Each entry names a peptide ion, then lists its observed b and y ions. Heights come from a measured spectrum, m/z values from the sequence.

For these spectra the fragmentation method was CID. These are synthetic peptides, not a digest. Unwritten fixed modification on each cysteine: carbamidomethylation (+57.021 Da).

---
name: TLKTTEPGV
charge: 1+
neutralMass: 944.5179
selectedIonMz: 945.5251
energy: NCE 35
mz_values: [272.160, 343.234, 444.282, 545.329, 603.298, 674.372, 731.393, 771.425, 828.446]
intensity_values: [10, 10, 60, 40, 30, 1000, 100, 20, 40]
ann: ["y3", "b3", "b4", "b5", "y6", "b6", "y7", "b7", "b8"]

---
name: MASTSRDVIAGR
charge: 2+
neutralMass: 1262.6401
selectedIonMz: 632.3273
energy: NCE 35
mz_values: [203.085, 232.140, 290.117, 303.178, 317.652, 375.166, 391.165, 393.733, 416.262, 424.700, 437.249, 481.242, 487.773, 515.330, 516.761, 531.289, 545.271, 566.807, 749.325, 786.458, 848.393, 873.490, 961.477, 974.538, 1032.514, 1061.570, 1089.536]
intensity_values: [30, 160, 60, 80, 10, 10, 10, 40, 180, 20, 40, 30, 60, 1000, 270, 130, 50, 130, 740, 20, 160, 10, 280, 10, 390, 30, 300]
ann: ["b2", "y2", "b3", "y3", "b6++", "b7++", "b4", "y7++", "y4", "b8++", "y8++", "b9++", "y9++", "y5", "b10++", "y10++", "b11++", "y11++", "b7", "y7", "b8", "y8", "b9", "y9", "b10", "y10", "b11"]

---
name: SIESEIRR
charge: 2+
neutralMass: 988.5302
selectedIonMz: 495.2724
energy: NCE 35
mz_values: [175.119, 201.123, 287.177, 330.166, 331.220, 395.214, 417.198, 444.304, 451.756, 546.241, 573.347, 659.325, 660.379, 789.421, 815.426]
intensity_values: [420, 220, 40, 60, 1000, 200, 60, 320, 120, 60, 40, 100, 160, 100, 440]
ann: ["y1", "b2", "y4++", "b3", "y2", "y6++", "b4", "y3", "y7++", "b5", "y4", "b6", "y5", "y6", "b7"]

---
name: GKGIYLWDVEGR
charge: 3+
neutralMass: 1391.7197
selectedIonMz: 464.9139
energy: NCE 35
mz_values: [175.119, 186.124, 230.629, 232.140, 243.145, 288.143, 316.692, 356.229, 361.183, 381.182, 409.732, 437.725, 460.251, 516.779, 519.293, 575.278, 575.798, 581.301, 604.309, 632.377, 668.356, 761.358, 818.456, 933.483, 1032.551]
intensity_values: [30, 50, 140, 230, 30, 210, 210, 310, 720, 560, 900, 130, 320, 460, 330, 1000, 240, 210, 550, 470, 20, 180, 150, 70, 10]
ann: ["y1", "b2", "y4++", "y2", "b3", "y5++", "b6++", "b4", "y3", "y6++", "b7++", "y7++", "y4", "b9++", "b5", "y5", "y9++", "b10++", "y10++", "b6", "y11++", "y6", "b7", "b8", "b9"]

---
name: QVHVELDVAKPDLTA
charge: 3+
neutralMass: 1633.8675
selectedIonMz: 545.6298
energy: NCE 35
mz_values: [191.103, 353.698, 407.737, 411.211, 460.745, 496.264, 516.266, 560.311, 644.361, 666.351, 715.398, 722.893, 773.417, 814.467, 821.415, 920.484, 991.521]
intensity_values: [30, 10, 30, 40, 170, 70, 670, 20, 40, 20, 140, 640, 1000, 20, 50, 20, 30]
ann: ["y2", "b6++", "y8++", "b7++", "b8++", "b9++", "y5", "b10++", "y6", "b12++", "y7", "b13++", "b14++", "y8", "b7", "b8", "b9"]

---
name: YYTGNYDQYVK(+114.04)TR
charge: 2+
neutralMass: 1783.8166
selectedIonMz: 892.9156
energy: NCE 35
mz_values: [276.167, 327.134, 428.182, 485.203, 518.305, 593.796, 599.246, 617.373, 650.818, 679.328, 729.852, 762.309, 780.436, 811.384, 877.336, 908.495, 1005.395, 1023.522, 1168.458, 1186.585, 1267.527, 1300.628, 1357.650, 1458.697, 1509.664, 1610.712]
intensity_values: [90, 50, 50, 20, 620, 30, 70, 370, 40, 110, 1000, 100, 350, 110, 90, 300, 80, 520, 40, 310, 130, 150, 190, 110, 110, 30]
ann: ["y2", "b2", "b3", "b4", "y3", "y8++", "b5", "y4", "y9++", "y10++", "y11++", "b6", "y5", "y12++", "b7", "y6", "b8", "y7", "b9", "y8", "b10", "y9", "y10", "y11", "b11", "b12"]